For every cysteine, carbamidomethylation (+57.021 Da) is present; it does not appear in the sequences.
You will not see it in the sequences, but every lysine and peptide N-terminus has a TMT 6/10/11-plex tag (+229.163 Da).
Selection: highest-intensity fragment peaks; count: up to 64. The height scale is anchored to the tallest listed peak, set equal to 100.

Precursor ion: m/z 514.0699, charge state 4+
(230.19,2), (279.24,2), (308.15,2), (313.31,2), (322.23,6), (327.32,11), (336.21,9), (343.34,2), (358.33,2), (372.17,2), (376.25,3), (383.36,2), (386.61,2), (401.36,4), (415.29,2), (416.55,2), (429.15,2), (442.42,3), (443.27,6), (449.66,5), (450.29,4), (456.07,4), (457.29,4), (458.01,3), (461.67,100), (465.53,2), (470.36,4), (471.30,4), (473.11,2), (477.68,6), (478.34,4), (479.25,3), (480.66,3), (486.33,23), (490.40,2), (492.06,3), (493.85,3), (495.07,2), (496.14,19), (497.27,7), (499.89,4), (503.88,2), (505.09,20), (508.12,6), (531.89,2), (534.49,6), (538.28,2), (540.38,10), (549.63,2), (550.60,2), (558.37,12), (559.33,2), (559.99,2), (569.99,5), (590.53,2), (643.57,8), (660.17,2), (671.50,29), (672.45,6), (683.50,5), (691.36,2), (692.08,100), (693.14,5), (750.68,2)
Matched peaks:
ion	m/z
b4++	336.21
b1	343.34
y1	376.25
y10+++	461.67
y7++	534.49
b3-H2O	540.38
b3	558.37
b3 isotope	559.33
y8++	569.99
y9++	643.57
b4	671.50
b4 isotope	672.45
y10++	692.08
What it could be:
1. LQSLPFALTHLNLK (near certain)
Modifications: only the fixed ones | Precursor error: +0.2 ppm | Protein match: Protein scribble homolog (SCRIB, Q14160) | Protein positions: 370-383 | Species: Homo sapiens

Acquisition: The sample originates from Homo sapiens. Recorded for this sample: fraction: 17. The peptides result from digestion with trypsin. Instrument: Orbitrap Fusion Lumos, CID. Fragments were measured at unit resolution, so match them within 0.5 m/z.